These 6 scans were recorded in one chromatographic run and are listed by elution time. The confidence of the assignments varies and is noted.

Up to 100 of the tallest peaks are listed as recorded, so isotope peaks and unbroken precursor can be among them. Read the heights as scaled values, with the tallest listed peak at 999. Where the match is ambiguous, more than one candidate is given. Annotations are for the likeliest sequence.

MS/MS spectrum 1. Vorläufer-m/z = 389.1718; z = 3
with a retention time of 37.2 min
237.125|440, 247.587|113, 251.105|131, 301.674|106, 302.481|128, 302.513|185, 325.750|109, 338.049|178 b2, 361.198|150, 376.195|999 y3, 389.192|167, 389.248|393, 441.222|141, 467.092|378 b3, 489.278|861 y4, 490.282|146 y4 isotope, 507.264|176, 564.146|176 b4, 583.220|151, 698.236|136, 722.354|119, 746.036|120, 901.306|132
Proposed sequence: C(cys)DEPILSNR
Est. probability: 90%

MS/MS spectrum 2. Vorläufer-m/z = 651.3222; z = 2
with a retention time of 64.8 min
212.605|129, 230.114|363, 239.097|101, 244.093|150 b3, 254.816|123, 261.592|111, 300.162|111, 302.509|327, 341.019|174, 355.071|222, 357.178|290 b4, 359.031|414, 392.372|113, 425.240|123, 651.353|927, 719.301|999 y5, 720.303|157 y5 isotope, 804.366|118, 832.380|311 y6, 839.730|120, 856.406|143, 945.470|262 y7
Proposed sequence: GGEILIPC(cys)QPR
Est. probability: 35%

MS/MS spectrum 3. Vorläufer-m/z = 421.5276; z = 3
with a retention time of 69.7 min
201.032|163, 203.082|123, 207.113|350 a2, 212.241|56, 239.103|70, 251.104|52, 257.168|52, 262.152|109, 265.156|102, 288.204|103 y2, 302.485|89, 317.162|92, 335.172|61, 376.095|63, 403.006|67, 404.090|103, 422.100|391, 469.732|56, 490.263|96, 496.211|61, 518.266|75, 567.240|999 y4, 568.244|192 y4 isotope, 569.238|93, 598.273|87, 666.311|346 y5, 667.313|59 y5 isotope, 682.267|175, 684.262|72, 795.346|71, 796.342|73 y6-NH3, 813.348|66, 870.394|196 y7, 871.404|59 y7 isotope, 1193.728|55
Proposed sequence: AYGTGFVGC(cys)LR
Est. probability: 40%

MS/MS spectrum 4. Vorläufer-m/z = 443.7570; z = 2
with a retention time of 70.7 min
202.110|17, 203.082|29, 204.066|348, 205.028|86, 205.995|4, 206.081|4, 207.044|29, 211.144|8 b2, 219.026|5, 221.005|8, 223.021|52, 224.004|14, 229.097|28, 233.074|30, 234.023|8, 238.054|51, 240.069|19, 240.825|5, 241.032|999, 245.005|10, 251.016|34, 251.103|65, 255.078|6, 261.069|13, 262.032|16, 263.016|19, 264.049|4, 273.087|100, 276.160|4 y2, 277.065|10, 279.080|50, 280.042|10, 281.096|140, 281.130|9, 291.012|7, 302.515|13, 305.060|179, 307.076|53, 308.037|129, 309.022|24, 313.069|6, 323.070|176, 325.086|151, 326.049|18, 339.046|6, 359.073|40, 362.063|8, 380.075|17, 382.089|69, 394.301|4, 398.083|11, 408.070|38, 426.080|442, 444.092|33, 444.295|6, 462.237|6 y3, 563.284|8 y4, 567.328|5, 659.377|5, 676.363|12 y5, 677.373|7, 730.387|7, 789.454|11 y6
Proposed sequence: PLITWEK
Est. probability: 45%

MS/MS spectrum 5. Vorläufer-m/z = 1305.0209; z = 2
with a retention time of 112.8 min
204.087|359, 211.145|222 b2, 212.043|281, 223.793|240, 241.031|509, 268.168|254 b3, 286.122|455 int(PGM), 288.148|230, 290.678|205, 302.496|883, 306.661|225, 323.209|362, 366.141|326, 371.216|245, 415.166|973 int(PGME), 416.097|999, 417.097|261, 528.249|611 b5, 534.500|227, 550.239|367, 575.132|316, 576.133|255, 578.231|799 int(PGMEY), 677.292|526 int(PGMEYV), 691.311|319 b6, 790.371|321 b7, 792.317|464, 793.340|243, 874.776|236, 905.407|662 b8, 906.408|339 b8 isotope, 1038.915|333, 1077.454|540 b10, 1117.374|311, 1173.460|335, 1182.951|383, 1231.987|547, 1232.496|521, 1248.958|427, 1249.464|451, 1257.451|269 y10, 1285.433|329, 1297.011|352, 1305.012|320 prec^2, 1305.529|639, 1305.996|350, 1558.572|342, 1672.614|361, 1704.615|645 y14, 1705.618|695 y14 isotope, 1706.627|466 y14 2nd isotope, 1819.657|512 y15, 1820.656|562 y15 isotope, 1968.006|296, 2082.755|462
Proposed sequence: LPGMEYVDGDFQC(cys)HTFDSSNVE
Est. probability: 35%

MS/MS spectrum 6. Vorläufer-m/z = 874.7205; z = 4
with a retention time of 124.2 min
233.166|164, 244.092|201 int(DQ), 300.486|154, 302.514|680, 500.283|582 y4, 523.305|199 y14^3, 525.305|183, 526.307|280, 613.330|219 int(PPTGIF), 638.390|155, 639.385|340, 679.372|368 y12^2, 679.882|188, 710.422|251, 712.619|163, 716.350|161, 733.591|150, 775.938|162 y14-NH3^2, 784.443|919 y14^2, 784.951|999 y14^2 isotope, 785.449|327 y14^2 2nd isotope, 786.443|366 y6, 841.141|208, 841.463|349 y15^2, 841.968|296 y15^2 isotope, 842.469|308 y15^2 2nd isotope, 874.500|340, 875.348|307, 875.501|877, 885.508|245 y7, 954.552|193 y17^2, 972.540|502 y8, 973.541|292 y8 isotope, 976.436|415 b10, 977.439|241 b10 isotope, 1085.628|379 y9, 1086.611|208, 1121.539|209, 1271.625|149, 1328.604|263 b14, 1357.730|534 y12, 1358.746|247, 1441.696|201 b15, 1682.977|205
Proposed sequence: YSVTGPGADQPPTGIFIINPISGQLSVTK(cam)PLDR
Est. probability: 40%

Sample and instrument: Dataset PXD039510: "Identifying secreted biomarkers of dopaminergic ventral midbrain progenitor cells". Sample organism: Homo sapiens. Experimental condition: method: label-free LC-MS/MS, Q Exactive HF-X. Cleavage enzyme: trypsin. Fragmentation by HCD.